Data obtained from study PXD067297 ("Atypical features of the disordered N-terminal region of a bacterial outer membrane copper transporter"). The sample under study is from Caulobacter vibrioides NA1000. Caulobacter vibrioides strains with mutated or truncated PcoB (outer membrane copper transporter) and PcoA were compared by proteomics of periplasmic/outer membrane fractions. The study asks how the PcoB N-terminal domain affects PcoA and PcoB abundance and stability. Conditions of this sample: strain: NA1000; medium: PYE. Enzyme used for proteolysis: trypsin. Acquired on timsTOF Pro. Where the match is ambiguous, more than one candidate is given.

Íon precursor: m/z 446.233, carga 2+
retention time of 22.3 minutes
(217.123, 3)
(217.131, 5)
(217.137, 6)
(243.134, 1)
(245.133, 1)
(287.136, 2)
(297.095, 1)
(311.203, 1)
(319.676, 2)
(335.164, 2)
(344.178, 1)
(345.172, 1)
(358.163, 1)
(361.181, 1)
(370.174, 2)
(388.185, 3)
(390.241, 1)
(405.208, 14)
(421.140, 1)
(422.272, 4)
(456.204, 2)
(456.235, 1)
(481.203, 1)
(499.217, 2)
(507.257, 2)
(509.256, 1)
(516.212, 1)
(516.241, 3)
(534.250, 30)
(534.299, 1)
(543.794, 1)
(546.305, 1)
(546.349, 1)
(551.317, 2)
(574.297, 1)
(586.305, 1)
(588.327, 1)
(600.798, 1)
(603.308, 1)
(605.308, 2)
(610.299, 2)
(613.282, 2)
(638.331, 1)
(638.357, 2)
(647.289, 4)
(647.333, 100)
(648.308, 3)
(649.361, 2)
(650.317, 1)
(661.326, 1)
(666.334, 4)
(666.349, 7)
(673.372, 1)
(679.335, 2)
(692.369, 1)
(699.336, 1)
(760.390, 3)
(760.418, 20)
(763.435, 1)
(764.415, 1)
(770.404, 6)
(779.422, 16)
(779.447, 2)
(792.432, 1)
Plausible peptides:
1) MILETER: highly likely
Mods: none | Calculated mass: 890.4532 Da | Explained intensity: 61% | Bond coverage: 4 of 6 | Observed mass: 890.451 Da | Stretches of unproven order: T5-R7
Fragment annotation: 405.208 = y3, 534.250 = y4, 647.333 = y5, 760.418 = y6, 245.133 = b2, 287.136 = y2-NH3, 388.185 = y3-NH3, 516.241 = y4-H2O, 699.336 = b6-H2O, 217.137 = a2, 243.134 = internal-LE, 344.178 = internal-LET